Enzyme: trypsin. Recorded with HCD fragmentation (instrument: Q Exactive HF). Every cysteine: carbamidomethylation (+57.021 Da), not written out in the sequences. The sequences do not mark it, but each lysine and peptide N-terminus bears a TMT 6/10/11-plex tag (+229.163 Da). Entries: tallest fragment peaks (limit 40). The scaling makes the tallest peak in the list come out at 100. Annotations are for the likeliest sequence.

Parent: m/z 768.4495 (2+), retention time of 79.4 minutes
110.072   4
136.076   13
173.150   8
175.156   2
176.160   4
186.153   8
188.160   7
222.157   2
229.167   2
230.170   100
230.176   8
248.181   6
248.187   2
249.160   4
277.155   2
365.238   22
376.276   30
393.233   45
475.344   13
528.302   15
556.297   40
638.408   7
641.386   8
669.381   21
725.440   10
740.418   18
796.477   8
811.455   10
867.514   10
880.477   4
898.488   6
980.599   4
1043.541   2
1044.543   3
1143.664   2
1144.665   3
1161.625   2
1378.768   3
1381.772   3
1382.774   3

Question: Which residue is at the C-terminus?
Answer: K, lysine.

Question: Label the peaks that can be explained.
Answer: 376.276 is y1+ +K; 475.344 is y2+ +V; 638.408 is y3+ +Y; 725.440 is y4+ +S; 796.477 is y5+ +A; 867.514 is y6+ +A; 980.599 is y7+ +I; 1143.664 is y8+ +Y; 393.233 is b1+ +Y; 556.297 is b2+ +Y; 669.381 is b3+ +I; 740.418 is b4+ +A; 811.455 is b5+ +A; 898.488 is b6+ +S; 880.477 is b6-H2O+; 1043.541 is b7-H2O+; 365.238 is a1+; 528.302 is a2+; 641.386 is a3+; 249.160 is internal YI-CO; 277.155 is internal YI; 136.076 is imm. Y; 230.170 is intact tag

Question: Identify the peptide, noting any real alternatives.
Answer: YYIAASYVK
Confidence: 99%

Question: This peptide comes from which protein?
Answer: Gamma-glutamyl hydrolase (GGH, Q92820), residues 54 to 62.

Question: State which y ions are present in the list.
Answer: y1, y2, y3, y4, y5, y6, y7 and y8.

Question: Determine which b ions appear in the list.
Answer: b1, b2, b3, b4, b5 and b6.